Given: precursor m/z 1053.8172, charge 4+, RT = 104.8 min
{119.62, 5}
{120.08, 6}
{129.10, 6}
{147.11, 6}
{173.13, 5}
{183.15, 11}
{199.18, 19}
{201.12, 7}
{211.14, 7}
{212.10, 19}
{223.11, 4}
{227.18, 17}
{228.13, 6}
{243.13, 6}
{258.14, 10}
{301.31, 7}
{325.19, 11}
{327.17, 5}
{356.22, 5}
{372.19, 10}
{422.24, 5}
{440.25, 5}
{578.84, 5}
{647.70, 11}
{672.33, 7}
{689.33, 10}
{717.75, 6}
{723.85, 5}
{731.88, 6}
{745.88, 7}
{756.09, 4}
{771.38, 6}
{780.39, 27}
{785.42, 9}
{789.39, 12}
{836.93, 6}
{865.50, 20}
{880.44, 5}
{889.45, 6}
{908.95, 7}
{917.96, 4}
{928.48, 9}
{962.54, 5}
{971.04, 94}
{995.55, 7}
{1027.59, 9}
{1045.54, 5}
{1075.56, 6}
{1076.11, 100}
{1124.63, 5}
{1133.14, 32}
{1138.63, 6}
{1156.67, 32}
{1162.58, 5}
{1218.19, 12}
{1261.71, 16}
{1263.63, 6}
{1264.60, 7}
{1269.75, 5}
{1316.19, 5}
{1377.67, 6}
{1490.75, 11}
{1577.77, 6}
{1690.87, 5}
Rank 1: LLEGEETRFSTGGLSISGLNPLPNPSYLLPPRILSSTASK
Probability correct: 99%
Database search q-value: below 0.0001 | From protein: Alpha-internexin (Ina, P46660) | Protein's organism: Mus musculus | Neutral mass: 4211.240 Da | Residues the ladder does not order: G4-R8, F9-S10, P23-N24, P25-L28, P30-S39
Interpreted peaks:
120.08  immonium F
129.10  y1-H2O
147.11  y1
173.13  LS-CO internal
183.15  PL-CO internal
199.18  a2
201.12  LS internal
211.14  PL internal
212.10  NP internal
227.18  b2
228.13  LN internal
243.13  LE internal
258.14  GLS internal
325.19  LNP internal
356.22  b3
372.19  SGLN internal
422.24  NPLP internal
578.84  y11++
647.70  y18+++
672.33  PNPSYL internal
689.33  b13++
717.75  y20+++
745.88  b14++
780.39  b15-H2O++
789.39  b15++
836.93  b16-H2O++
865.50  y16++
880.44  b17-H2O++
889.45  b17++
908.95  b18-H2O++
917.96  b18++
928.48  b8
962.54  y18-NH3++
971.04  y18++
1027.59  y19++
1076.11  y20++
1124.63  y21-NH3++
1133.14  y21++
1156.67  y11
1162.58  b10
1218.19  y23++
1261.71  y24++
1263.63  b11
1269.75  y12
1377.67  b13
1490.75  b14
1577.77  b15
1690.87  b16

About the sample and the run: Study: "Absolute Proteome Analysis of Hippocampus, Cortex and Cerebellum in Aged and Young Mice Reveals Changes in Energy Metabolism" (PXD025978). The sample was obtained from Mus musculus. Experimental condition: strain: C57BL/10J; extract: SDS lysate, MED FASP LysC and trypsin digest. Enzyme used for proteolysis: trypsin. The instrument in this experiment was Q Exactive HF; ions were fragmented by HCD.